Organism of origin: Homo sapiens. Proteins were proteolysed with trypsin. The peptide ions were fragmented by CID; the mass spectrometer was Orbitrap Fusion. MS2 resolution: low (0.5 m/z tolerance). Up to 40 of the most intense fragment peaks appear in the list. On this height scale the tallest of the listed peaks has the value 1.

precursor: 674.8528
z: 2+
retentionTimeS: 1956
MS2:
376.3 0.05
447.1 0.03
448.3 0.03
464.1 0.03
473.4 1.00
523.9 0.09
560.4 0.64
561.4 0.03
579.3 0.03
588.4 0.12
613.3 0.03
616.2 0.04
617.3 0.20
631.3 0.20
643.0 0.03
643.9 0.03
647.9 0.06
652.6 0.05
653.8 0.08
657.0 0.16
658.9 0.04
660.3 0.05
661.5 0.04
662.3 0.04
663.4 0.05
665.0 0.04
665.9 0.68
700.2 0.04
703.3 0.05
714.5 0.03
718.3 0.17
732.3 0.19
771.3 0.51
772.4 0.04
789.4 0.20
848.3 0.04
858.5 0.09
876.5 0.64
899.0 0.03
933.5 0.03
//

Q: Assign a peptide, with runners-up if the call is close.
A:
1. [Acetyl]-MESGK[Acetyl]TASPK[TMT6plex] (prob. 99%)

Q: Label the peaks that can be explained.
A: y1+ +K[TMT6plex] at 376.3 | y2+ +P at 473.4 | y3+ +S at 560.4 | y4+ +A at 631.3 | y5+ +T at 732.3 | y8++ +SGK[Acetyl] at 523.9 | y9++ +E at 588.4 | b4+ at 447.1 | b5+ +K[Acetyl] at 617.3 | b6+ +T at 718.3 | b7+ +A at 789.4 | b8+ +S at 876.5 | y5-H2O+ at 714.5 | b7-H2O+ at 771.3 | b8-H2O+ at 858.5 | precursor-H2O++ at 665.9 | y3+ iso1 at 561.4

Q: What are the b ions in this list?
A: b4, b5, b6, b7 and b8.

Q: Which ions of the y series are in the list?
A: y1, y2, y3, y4, y5, y8 and y9.